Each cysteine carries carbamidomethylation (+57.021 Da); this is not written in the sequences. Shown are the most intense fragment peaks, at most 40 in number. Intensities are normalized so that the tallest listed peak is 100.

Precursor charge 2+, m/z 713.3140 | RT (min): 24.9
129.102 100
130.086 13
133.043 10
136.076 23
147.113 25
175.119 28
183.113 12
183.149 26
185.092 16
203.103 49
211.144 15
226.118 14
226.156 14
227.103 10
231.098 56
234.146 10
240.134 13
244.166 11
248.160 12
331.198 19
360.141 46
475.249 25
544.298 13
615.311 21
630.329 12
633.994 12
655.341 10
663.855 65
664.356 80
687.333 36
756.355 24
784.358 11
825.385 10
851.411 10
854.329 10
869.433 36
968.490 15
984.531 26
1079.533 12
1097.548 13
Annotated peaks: 147.113: y1 +K; 234.146: y2 +S; 331.198: y3 +P; 475.249: y5 +GS; 687.333: y7 +PD; 854.329: y8 +S(+79.97); 231.098: b2 +TE; 360.141: b3 +E; 129.102: y1-H2O; 130.086: y1-NH3; 756.355: y8-H3PO4; 869.433: y9-H3PO4; 1097.548: y11-H3PO4; 203.103: a2
Proposed sequence: TEEVLS(+79.97)PDGSPSK
Posterior probability: 99%
Close rivals: none close
Chemical formula: C56H93N14O27P | Calculated monoisotopic mass: 1424.6072 Da | Explained intensity: 48% | Bonds covered: 8 of 12 | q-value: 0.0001 | From protein: Gamma-adducin (Add3, Q9QYB5) | Position in protein: 668-680 | Organism: Mus musculus | Observed mass: 1424.613 Da | Residues whose order the peaks leave open: T1-E2, V4-L5, P7-D8, G9-S10

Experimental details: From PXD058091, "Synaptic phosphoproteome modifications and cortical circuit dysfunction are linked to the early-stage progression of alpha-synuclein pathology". Taxonomy: Mus musculus. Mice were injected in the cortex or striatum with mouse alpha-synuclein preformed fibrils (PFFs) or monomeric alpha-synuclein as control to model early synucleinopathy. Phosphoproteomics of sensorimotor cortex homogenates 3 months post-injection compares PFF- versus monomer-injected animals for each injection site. Sample details: strain: C57; material: sensorimotor cortex homogenate; treatment: alpha-synuclein preformed fibrils; time: 3 months post-injection; extract: phosphopeptide enrichment (PolyMAC). The digestion used trypsin. Mass spectrometer Orbitrap Fusion Lumos, fragmentation HCD.